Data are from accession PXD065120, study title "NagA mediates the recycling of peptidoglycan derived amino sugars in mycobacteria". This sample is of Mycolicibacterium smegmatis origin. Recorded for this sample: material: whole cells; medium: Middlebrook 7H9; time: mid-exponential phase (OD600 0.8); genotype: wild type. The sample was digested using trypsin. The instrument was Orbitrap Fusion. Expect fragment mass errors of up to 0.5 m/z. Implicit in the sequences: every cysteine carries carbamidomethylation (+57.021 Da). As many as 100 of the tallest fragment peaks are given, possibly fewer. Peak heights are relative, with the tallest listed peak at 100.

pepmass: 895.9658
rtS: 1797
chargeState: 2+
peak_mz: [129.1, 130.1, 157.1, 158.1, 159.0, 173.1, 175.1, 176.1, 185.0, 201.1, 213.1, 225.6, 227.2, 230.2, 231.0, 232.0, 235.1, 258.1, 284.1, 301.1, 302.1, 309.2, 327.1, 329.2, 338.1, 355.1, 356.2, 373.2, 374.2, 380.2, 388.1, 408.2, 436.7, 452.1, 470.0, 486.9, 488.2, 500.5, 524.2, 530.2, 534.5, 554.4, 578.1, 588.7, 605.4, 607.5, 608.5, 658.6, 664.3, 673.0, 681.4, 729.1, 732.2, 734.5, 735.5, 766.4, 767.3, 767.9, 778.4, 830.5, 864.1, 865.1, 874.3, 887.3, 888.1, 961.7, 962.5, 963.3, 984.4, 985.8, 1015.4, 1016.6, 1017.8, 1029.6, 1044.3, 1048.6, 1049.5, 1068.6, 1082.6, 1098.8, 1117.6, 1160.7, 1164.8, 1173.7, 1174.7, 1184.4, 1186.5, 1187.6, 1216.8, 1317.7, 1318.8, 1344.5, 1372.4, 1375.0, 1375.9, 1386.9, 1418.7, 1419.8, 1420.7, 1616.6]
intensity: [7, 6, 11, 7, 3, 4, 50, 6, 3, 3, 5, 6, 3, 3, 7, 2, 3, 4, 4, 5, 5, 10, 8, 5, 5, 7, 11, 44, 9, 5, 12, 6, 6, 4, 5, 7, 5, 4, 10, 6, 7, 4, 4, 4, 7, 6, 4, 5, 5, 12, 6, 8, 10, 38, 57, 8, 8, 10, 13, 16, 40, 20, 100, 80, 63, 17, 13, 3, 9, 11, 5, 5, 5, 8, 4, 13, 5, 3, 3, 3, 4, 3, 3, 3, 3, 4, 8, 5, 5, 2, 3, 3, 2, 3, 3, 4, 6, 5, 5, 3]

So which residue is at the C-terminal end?
Arginine, written R.

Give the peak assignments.
175.1 = y1 +R, 605.4 = y5, 830.5 = y8 +PGA, 1317.7 = y13, 1418.7 = y14 +T, 767.9 = y15++ +D, 258.1 = b2 +RT, 373.2 = b3 +D, 961.7 = b9, 1386.9 = b14, 157.1 = y1-H2O, 388.1 = y3-NH3, 355.1 = b3-H2O, 356.2 = b3-NH3, 735.5 = b15-H2O++, 129.1 = a1, 230.2 = a2, 887.3 = p-H2O++, 374.2 = b3 isotope, 962.5 = b9 isotope, 1419.8 = y14 isotope

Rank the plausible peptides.
RTDTTTTLAPGATVTER
Confidence: confident, 99%

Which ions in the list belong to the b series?
b2, b3, b9 and b14.

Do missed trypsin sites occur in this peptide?
Cleavage was missed after R1, for a total of 1.

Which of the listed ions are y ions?
y1, y5, y8, y13, y14 and y15.